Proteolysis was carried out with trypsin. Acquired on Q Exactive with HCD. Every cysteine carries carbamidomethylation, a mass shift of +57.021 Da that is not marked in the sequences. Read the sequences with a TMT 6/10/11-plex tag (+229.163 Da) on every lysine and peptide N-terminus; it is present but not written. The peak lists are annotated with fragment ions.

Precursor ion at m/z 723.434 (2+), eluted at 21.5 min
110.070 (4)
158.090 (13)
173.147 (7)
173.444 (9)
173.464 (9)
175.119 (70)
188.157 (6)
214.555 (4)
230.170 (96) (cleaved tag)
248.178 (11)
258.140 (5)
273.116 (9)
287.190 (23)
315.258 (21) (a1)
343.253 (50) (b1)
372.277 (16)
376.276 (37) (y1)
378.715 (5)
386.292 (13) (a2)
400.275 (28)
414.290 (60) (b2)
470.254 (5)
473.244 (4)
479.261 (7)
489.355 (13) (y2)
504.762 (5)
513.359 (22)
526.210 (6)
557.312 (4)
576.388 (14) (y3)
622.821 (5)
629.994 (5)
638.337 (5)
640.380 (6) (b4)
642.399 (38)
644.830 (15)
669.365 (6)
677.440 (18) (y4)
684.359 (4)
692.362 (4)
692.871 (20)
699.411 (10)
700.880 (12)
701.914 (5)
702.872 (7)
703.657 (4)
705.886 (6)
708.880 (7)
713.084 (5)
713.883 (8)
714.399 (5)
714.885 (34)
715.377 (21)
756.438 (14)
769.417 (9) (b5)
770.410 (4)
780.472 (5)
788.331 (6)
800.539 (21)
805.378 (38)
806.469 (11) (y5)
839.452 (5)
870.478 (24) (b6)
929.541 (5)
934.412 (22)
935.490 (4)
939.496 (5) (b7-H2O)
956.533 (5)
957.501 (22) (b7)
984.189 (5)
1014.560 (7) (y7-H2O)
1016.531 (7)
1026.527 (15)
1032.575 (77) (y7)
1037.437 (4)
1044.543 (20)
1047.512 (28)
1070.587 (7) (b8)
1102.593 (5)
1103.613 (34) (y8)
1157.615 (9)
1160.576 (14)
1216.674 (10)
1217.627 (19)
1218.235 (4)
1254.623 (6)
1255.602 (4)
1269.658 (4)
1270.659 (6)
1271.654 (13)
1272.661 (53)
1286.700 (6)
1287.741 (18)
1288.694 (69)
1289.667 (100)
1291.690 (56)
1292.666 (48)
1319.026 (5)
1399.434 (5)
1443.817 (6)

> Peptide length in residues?
The peptide has 9 residues.

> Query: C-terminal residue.
That is lysine (K).

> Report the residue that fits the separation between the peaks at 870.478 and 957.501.
Here the gap is 87.023, a match for serine (S) with its residue mass of 87.032.

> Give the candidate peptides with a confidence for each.
LAPEETSIK
Confidence: 0.99
Lower-ranked matches: nothing close
Probable co-eluting peptide: GLLEGGNSSLDR (2+), giving 175.119 = y1; 400.275 = b2; 513.359 = b3; 642.399 = b4; 756.438 = b6; 805.378 = y8; 934.412 = y9; 1044.543 = b9; 1272.661 = b11